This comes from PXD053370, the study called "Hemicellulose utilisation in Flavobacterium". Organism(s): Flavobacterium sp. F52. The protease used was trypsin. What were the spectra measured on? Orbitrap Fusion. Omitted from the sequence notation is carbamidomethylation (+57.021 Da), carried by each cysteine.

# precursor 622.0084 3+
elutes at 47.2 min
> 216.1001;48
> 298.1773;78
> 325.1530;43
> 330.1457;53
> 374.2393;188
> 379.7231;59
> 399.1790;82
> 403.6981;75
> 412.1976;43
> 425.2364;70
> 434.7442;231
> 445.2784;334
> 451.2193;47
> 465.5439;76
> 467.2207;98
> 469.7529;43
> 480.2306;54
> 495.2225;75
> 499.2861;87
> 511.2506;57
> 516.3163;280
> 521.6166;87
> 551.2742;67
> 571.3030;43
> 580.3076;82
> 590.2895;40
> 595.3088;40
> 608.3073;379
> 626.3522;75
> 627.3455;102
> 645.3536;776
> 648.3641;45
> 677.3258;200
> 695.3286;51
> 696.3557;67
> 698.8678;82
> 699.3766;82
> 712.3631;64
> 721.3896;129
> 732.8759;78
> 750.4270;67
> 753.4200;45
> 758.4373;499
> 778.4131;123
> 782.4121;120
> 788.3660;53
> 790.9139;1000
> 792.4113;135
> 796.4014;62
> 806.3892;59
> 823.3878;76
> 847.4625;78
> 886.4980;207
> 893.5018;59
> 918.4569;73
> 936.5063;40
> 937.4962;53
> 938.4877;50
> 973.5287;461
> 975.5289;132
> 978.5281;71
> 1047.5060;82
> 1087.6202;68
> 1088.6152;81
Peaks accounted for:
m/z 374.2393: y3
m/z 445.2784: y4
m/z 516.3163: y5
m/z 645.3536: y6
m/z 758.4373: y7
m/z 379.7231: y7^2+
m/z 886.4980: y8
m/z 973.5287: y9
m/z 698.8678: y12^2+
m/z 790.9139: y14^2+
m/z 847.4625: y15^2+
m/z 778.4131: b7
m/z 978.5281: b9
m/z 499.2861: y5-NH3
m/z 627.3455: y6-H2O
m/z 434.7442: y8-H2O^2+
m/z 782.4121: y14-NH3^2+
m/z 298.1773: internal IPS
m/z 495.2225: internal PSYF
m/z 511.2506: internal SYFL
m/z 608.3073: internal PSYFL
Candidates:
1) GIIPSYFLSQIEAALNK [99%]
PTMs: none | Molecular formula: C87H138N20O25 | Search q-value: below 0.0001 | Observed mass: 1863.003 Da | Residues the ladder does not order: G1-I2, P4-S5, Y6-F7, L15-K17